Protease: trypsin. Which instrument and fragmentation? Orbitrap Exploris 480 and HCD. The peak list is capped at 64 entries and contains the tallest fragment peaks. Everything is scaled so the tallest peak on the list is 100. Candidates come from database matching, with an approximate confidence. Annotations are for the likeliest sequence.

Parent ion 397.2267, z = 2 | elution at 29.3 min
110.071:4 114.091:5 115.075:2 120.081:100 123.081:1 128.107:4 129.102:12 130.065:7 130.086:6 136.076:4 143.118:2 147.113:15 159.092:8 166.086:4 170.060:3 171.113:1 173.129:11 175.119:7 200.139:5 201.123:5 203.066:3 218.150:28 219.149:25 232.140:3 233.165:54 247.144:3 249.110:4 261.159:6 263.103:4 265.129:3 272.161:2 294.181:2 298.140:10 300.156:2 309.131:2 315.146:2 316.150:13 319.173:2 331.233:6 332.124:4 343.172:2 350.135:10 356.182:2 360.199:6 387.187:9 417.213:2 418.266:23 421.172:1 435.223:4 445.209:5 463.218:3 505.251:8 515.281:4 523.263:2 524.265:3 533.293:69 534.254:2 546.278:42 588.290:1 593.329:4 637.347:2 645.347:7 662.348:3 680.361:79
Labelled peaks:
m/z 147.11: y1 +K
m/z 218.15: y2 +A
m/z 331.23: y3 +L
m/z 418.27: y4 +S
m/z 533.29: y5 +D
m/z 680.36: y6 +F
m/z 261.16: b2 +LF
m/z 463.22: b4 +DS
m/z 129.10: y1-H2O
m/z 130.09: y1-NH3
m/z 200.14: y2-H2O
m/z 201.12: y2-NH3
m/z 515.28: y5-H2O
m/z 662.35: y6-H2O
m/z 445.21: b4-H2O
m/z 233.17: a2
m/z 435.22: a4
m/z 203.07: int DS
m/z 263.10: int FD
m/z 272.16: int SLA
m/z 298.14: int DSL-H2O
m/z 316.15: int DSL
m/z 332.12: int FDS-H2O
m/z 350.14: int FDS
m/z 387.19: int DSLA
m/z 120.08: Imm-F
Peptide matches:
1. LFDSLAK, 0.99
PTMs: none | Precursor mass error: +0.9 ppm | Share of listed intensity explained: 71% | Bonds covered: 6 of 6 | Precursor neutral mass: 792.439 Da